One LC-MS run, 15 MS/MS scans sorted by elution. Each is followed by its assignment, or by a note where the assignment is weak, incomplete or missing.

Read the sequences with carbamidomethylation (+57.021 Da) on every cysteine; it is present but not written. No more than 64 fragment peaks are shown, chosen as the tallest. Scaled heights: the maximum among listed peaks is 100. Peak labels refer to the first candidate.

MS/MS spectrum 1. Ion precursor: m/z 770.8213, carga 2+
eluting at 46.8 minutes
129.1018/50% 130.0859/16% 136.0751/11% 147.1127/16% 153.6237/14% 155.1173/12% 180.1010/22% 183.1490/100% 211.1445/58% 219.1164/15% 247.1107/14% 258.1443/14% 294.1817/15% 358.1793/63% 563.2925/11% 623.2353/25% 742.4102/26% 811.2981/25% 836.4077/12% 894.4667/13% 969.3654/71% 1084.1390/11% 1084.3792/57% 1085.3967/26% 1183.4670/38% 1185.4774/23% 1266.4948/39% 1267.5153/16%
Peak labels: 623.2353 = y_5, 811.2981 = y_7, 969.3654 = y_9, 1084.3792 = y_10, 1183.4670 = y_11, 211.1445 = b_2, 358.1793 = b_3, 1266.4948 = y_12-CH4SO, 294.1817 = b_3-CH4SO, 183.1490 = a_2, 219.1164 = internal M[Oxidation]V-CO, 247.1107 = internal M[Oxidation]V
Candidate sequences: {"PIM[Oxidation]VDGTGMCGACR": 0.90}

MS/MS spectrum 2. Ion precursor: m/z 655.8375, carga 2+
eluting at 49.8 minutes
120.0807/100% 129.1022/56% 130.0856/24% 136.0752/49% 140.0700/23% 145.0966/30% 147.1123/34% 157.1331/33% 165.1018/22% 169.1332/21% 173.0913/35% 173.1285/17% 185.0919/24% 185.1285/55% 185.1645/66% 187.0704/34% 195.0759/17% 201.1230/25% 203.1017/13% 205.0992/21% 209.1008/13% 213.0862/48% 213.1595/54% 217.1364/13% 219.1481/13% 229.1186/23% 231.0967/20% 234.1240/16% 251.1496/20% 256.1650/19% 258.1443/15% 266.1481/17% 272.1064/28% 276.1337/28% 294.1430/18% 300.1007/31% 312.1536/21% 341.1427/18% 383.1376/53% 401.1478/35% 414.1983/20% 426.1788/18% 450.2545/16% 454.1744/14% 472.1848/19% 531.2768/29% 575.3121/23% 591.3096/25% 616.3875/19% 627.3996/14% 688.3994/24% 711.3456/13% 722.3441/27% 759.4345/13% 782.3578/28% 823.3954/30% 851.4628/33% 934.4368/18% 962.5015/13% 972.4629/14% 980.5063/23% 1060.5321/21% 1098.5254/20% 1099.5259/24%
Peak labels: 147.1123 = y_1, 575.3121 = y_5, 688.3994 = y_6, 851.4628 = y_7, 980.5063 = y_8, 231.0967 = b_2, 129.1022 = y_1-H2O, 130.0856 = y_1-NH3, 962.5015 = y_8-H2O, 531.2768 = y_9-H2O++, 213.0862 = b_2-H2O, 312.1536 = b_3-H2O, 203.1017 = a_2, 136.0752 = Imm-Y
Candidate sequences: {"ETVEYINSNIK as its M+1 isotope": 0.98}

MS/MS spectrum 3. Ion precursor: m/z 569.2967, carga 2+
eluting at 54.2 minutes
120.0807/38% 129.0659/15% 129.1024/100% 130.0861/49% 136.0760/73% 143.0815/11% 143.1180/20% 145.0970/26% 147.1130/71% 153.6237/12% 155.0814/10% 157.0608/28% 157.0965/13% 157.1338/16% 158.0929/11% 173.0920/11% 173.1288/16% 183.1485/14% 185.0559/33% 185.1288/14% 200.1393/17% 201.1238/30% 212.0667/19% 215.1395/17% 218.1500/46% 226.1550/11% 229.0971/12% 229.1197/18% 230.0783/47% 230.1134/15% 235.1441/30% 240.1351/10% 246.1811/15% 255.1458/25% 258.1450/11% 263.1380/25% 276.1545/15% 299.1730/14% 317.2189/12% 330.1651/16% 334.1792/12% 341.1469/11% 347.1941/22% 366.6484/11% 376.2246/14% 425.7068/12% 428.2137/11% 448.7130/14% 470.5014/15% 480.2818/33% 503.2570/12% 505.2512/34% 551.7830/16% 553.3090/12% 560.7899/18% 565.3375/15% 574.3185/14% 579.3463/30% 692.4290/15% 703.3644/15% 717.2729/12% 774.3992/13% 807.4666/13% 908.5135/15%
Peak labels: 147.1130 = y_1, 218.1500 = y_2, 317.2189 = y_3, 480.2818 = y_4, 579.3463 = y_5, 692.4290 = y_6, 807.4666 = y_7, 908.5135 = y_8, 230.0783 = b_2, 129.1024 = y_1-H2O, 130.0861 = y_1-NH3, 200.1393 = y_2-H2O, 201.1238 = y_2-NH3, 503.2570 = y_9-H2O++, 212.0667 = b_2-H2O, 560.7899 = parent-NH3++, 330.1651 = internal TDL, 334.1792 = internal YVA, 376.2246 = internal LVY, 136.0760 = Imm-Y
Candidate sequences: {"NN[Deamidated]TDLVYVAK": 0.50, "NNTDLVYVAK as its M+1 isotope": 0.20, "N[Deamidated]NTDLVYVAK": 0.15}

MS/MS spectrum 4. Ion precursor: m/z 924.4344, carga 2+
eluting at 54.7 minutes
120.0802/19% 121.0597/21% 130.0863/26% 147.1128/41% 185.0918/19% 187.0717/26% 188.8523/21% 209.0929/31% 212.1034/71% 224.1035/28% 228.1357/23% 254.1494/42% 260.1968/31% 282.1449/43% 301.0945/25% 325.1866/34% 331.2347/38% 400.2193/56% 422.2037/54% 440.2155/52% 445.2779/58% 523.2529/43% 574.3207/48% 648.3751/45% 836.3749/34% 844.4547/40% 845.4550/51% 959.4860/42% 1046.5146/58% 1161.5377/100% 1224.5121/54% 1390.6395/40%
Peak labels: 147.1128 = y_1, 260.1968 = y_2, 331.2347 = y_3, 445.2779 = y_4, 574.3207 = y_5, 844.4547 = y_8, 959.4860 = y_9, 1046.5146 = y_10, 1161.5377 = y_11, 1390.6395 = y_13, 187.0717 = b_2, 130.0863 = y_1-NH3, 282.1449 = b_3-H2O, 440.2155 = b_5-H2O, 228.1357 = internal GLG
Candidate sequences: {"EGLGTTQDSN[Deamidated]GNVENAIK": 0.99}

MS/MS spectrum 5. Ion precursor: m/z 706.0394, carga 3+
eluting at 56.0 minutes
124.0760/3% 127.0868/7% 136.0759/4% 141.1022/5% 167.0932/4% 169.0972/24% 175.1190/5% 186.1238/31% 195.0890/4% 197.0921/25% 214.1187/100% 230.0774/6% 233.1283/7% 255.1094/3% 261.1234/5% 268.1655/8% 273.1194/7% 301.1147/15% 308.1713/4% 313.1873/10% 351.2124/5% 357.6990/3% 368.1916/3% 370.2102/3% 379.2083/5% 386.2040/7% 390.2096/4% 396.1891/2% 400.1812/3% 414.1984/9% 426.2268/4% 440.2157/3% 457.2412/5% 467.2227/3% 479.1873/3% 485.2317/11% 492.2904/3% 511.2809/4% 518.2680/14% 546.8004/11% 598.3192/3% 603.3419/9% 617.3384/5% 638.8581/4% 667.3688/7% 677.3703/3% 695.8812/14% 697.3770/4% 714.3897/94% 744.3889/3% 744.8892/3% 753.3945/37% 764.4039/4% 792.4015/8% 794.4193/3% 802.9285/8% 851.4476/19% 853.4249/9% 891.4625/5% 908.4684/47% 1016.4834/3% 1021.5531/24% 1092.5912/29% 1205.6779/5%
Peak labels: 175.1190 = y_1, 390.2096 = y_3, 908.4684 = y_16++, 414.1984 = b_4, 396.1891 = b_4-H2O, 386.2040 = a_4
Candidate sequences: {"LANDIRTALENAIEEASQR as its M+2 isotope": 0.35}

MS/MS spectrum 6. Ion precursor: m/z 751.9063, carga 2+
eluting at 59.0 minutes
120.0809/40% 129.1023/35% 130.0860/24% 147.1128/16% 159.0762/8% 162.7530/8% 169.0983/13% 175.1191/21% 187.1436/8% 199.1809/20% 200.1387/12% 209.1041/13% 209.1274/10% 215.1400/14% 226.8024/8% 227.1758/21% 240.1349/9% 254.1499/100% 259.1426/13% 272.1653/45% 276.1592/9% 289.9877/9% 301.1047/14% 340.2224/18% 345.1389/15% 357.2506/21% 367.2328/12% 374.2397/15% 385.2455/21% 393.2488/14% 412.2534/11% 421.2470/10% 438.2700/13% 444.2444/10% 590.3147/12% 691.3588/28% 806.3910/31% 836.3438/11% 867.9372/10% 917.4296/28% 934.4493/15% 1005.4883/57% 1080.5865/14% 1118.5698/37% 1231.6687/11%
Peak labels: 147.1128 = y_1, 374.2397 = y_3, 590.3147 = y_5, 691.3588 = y_6, 806.3910 = y_7, 934.4493 = y_8, 1005.4883 = y_9, 1118.5698 = y_10, 159.0762 = b_2, 385.2455 = b_4, 129.1023 = y_1-H2O, 130.0860 = y_1-NH3, 917.4296 = y_8-NH3, 254.1499 = b_3-H2O, 367.2328 = b_4-H2O, 357.2506 = a_4, 187.1436 = internal TL-CO, 199.1809 = internal LL-CO, 215.1400 = internal TL, 227.1758 = internal LL, 345.1389 = internal QN[Deamidated]T
Candidate sequences: {"GTLLLAQN[Deamidated]TSEQVK": 0.99}

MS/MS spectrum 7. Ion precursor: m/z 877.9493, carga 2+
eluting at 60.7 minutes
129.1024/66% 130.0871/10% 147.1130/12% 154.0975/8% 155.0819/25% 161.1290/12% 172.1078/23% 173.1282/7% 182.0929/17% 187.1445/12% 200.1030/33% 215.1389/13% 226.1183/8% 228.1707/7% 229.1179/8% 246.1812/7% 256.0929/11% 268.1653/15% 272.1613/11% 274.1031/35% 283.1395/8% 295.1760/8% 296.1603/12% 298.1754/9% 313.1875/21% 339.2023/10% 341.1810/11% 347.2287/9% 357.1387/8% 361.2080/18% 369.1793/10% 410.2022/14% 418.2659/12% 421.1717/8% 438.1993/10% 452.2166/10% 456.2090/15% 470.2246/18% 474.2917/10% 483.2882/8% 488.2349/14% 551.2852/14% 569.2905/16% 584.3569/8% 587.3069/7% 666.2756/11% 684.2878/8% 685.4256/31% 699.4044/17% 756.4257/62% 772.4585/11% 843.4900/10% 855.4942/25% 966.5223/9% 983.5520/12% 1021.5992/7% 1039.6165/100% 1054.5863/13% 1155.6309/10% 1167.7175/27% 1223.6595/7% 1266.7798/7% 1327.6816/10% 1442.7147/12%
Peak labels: 147.1130 = y_1, 361.2080 = y_3, 474.2917 = y_4, 699.4044 = y_6, 756.4257 = y_7, 855.4942 = y_8, 983.5520 = y_9, 1054.5863 = y_10, 1155.6309 = y_11, 1327.6816 = y_13, 1442.7147 = y_14, 200.1030 = b_2, 313.1875 = b_3, 129.1024 = y_1-H2O, 130.0871 = y_1-NH3, 272.1613 = y_2-H2O, 966.5223 = y_9-NH3, 182.0929 = b_2-H2O, 295.1760 = b_3-H2O, 296.1603 = b_3-NH3, 410.2022 = b_4-H2O, 684.2878 = b_7-NH3, 172.1078 = a_2, 256.0929 = internal GDT-H2O, 274.1031 = internal GDT, 283.1395 = internal GPQ, 339.2023 = internal PQI
Candidate sequences: {"QAIDGDTAQVGPQIAE[Methyl]K": 0.90}

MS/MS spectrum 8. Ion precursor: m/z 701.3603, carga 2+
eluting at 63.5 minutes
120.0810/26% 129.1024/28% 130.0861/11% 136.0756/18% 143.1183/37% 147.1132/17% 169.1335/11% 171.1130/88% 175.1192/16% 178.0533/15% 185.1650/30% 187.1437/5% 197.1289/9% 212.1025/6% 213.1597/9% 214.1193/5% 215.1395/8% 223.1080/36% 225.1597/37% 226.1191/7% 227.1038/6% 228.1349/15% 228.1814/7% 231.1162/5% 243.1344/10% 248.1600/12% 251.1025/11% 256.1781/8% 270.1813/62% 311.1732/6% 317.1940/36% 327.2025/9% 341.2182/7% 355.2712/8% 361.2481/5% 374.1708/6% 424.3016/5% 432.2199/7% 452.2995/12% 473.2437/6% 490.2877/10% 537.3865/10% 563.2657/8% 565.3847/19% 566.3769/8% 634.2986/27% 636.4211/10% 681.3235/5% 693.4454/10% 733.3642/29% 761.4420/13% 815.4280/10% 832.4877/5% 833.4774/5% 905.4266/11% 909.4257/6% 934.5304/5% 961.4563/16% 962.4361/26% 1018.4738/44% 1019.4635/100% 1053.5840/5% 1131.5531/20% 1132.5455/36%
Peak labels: 175.1192 = y_1, 317.1940 = y_3, 432.2199 = y_4, 563.2657 = y_5, 634.2986 = y_6, 733.3642 = y_7, 962.4361 = y_10, 1019.4635 = y_11, 1132.5455 = y_12, 171.1130 = b_2, 270.1813 = b_3, 143.1183 = a_2, 185.1650 = internal VI-CO, 213.1597 = internal VI, 228.1349 = internal IGG, 327.2025 = internal VIGG, 341.2182 = internal AVIG
Candidate sequences: {"VAVIGGGN[Deamidated]VAMDAAR": 0.98}

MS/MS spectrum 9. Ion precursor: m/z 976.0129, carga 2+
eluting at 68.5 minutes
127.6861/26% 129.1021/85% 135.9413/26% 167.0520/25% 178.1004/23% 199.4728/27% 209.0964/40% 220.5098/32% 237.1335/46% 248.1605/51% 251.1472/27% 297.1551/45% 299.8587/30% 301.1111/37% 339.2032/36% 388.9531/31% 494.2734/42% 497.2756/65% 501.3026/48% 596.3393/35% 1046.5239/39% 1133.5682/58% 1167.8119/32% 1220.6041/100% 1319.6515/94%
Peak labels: 248.1605 = y_2, 501.3026 = y_5, 1046.5239 = y_10, 494.2734 = b_4, 1220.6041 = b_10, 129.1021 = y_1-H2O, 339.2032 = b_3-H2O
Candidate sequences: {"DKLHVFYSETEVGPVTK as its M+2 isotope": 0.85}

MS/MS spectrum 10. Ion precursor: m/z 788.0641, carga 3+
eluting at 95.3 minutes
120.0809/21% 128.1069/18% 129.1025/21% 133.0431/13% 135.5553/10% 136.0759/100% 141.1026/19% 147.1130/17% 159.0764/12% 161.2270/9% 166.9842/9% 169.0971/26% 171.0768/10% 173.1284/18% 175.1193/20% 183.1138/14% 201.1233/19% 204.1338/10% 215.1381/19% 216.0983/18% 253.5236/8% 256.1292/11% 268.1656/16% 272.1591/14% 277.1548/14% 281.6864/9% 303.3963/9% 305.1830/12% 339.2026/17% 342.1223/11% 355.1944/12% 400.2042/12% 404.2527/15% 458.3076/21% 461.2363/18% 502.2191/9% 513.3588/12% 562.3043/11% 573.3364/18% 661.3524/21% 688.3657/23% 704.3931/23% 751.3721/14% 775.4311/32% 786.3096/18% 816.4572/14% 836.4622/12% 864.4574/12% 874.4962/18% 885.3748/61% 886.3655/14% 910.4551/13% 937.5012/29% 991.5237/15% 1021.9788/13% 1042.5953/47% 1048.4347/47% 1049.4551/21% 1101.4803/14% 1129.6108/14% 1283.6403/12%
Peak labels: 147.1130 = y_1, 204.1338 = y_2, 305.1830 = y_3, 404.2527 = y_4, 704.3931 = y_8, 775.4311 = y_9, 874.4962 = y_10, 1042.5953 = y_12, 1129.6108 = y_13, 342.1223 = b_3, 786.3096 = b_7, 885.3748 = b_8, 1048.4347 = b_9, 129.1025 = y_1-H2O, 256.1292 = internal ASP, 268.1656 = internal PAV, 272.1591 = internal LAS, 339.2026 = internal PAVA, 355.1944 = internal SPAV, 136.0759 = Imm-Y
Candidate sequences: {"M[Oxidation]GHVESEVYLASPAVAAASAVTGK as its M+1 isotope": 0.98}

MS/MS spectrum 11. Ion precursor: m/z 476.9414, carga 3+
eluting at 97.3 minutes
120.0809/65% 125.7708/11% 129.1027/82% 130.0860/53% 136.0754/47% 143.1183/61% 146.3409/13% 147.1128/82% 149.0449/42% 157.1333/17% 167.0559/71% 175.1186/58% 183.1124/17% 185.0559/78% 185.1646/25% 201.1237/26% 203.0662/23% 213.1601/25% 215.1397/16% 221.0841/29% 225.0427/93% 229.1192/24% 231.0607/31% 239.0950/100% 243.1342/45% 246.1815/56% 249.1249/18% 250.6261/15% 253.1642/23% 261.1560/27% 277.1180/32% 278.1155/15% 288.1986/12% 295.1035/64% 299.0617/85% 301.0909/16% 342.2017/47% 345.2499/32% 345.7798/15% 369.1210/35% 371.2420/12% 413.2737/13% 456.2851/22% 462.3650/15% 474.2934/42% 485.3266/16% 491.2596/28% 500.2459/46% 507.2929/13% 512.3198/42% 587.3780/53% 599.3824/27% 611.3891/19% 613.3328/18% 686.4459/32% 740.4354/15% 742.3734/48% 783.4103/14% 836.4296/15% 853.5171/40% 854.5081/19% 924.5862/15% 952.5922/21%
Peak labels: 147.1128 = y_1, 246.1815 = y_2, 345.2499 = y_3, 474.2934 = y_4, 587.3780 = y_5, 686.4459 = y_6, 599.3824 = y_10++, 231.0607 = b_2, 500.2459 = b_4, 250.6261 = b_4++, 613.3328 = b_5, 742.3734 = b_6, 129.1027 = y_1-H2O, 130.0860 = y_1-NH3, 456.2851 = y_4-H2O, 203.0662 = a_2, 342.2017 = internal IEV, 512.3198 = internal IRIE
Candidate sequences: {"DDIRIEVLEVVK as its M+1 isotope": 0.99}

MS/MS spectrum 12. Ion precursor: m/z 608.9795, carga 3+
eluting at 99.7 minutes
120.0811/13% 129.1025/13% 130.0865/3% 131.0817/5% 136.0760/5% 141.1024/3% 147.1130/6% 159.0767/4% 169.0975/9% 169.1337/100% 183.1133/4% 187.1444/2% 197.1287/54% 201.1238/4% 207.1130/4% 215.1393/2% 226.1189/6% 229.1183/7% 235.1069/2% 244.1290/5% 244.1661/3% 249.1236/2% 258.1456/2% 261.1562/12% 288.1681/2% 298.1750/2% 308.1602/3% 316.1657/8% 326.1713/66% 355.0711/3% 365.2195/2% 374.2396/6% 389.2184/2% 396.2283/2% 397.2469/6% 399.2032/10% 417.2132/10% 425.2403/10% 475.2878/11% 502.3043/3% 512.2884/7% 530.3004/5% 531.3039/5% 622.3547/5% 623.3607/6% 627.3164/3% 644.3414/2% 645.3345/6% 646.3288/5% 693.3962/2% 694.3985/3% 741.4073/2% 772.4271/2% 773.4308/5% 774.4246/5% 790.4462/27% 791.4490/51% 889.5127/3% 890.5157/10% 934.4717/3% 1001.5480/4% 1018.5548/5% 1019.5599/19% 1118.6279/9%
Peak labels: 147.1130 = y_1, 261.1562 = y_2, 131.0817 = y_2++, 374.2396 = y_3, 475.2878 = y_4, 129.1025 = y_1-H2O, 130.0865 = y_1-NH3, 244.1290 = y_2-NH3, 120.0811 = Imm-F
Candidate sequences: {"DESKCFNVRLTTLNK": 0.40, "SASFIN[Deamidated]GVLGNMIKDEK as its M+1 isotope": 0.25}

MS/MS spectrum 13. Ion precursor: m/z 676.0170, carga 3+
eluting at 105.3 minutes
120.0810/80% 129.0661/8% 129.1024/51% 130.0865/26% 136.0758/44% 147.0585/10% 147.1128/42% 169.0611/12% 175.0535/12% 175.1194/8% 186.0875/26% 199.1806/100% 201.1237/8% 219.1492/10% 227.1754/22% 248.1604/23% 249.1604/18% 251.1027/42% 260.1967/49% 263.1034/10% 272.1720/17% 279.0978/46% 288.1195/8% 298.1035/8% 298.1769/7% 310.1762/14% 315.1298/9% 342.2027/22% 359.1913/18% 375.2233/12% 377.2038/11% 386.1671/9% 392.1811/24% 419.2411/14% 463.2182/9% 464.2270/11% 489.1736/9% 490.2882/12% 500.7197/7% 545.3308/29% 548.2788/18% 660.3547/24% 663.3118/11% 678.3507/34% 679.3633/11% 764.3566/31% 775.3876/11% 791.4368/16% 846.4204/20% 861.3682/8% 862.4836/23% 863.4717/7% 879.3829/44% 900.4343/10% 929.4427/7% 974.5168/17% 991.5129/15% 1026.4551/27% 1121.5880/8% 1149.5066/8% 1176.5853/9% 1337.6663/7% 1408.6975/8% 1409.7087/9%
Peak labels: 147.1128 = y_1, 260.1967 = y_2, 375.2233 = y_3, 545.3308 = y_5, 660.3547 = y_6, 775.3876 = y_7, 846.4204 = y_8, 974.5168 = y_9, 1121.5880 = y_10, 1337.6663 = y_12, 1408.6975 = y_13, 900.4343 = y_16++, 227.1754 = b_2, 342.2027 = b_3, 129.1024 = y_1-H2O, 130.0865 = y_1-NH3, 199.1806 = a_2, 251.1027 = internal DY-CO, 279.0978 = internal DY, 288.1195 = internal ADT, 392.1811 = internal IDY, 463.2182 = internal DYIA, 120.0810 = Imm-F, 136.0758 = Imm-Y, 1409.7087 = y_13 isotope
Candidate sequences: {"IIDYIADTFKADN[Deamidated]GIDLK": 0.99}

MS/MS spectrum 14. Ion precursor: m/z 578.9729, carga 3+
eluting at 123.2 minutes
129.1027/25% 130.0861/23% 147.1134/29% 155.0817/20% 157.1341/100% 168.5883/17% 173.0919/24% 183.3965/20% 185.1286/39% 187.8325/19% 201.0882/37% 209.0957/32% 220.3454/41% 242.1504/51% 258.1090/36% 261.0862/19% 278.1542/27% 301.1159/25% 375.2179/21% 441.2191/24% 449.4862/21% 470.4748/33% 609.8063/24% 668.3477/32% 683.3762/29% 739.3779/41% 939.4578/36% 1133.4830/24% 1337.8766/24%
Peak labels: 147.1134 = y_1, 278.1542 = y_2, 441.2191 = y_3, 668.3477 = y_5, 739.3779 = y_6, 939.4578 = y_8, 185.1286 = b_2, 242.1504 = b_3, 683.3762 = b_8, 129.1027 = y_1-H2O, 130.0861 = y_1-NH3, 157.1341 = a_2, 173.0919 = internal AE-CO, 201.0882 = internal AE, 258.1090 = internal AEG
Candidate sequences: {"ALGLAEGALAEALNYMK": 0.99}

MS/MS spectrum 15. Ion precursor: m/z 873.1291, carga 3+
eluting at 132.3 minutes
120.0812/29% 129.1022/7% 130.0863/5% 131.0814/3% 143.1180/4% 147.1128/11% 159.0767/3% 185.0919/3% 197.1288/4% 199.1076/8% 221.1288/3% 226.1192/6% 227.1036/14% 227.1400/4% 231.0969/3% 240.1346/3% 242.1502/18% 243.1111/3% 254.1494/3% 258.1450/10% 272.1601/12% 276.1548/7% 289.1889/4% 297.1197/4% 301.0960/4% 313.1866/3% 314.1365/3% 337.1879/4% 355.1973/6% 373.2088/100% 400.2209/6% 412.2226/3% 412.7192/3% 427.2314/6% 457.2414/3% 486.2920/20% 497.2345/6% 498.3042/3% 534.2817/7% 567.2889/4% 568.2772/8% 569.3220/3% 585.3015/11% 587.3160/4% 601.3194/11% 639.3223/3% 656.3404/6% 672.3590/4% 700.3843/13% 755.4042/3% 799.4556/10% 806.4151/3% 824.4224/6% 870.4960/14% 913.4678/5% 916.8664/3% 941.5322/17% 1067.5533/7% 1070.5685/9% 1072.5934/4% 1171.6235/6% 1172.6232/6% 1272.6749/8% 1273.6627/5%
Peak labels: no assignments
Candidate sequences: unknown

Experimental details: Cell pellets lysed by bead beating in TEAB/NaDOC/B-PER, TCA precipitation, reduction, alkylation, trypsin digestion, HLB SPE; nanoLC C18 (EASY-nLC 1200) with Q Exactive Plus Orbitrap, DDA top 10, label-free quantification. Experimental condition: organism: Clostridium kluyveri-dominated enrichment culture; material: cell pellet; medium: mineral medium. Protease for the digest: trypsin. Peptides were fragmented with HCD.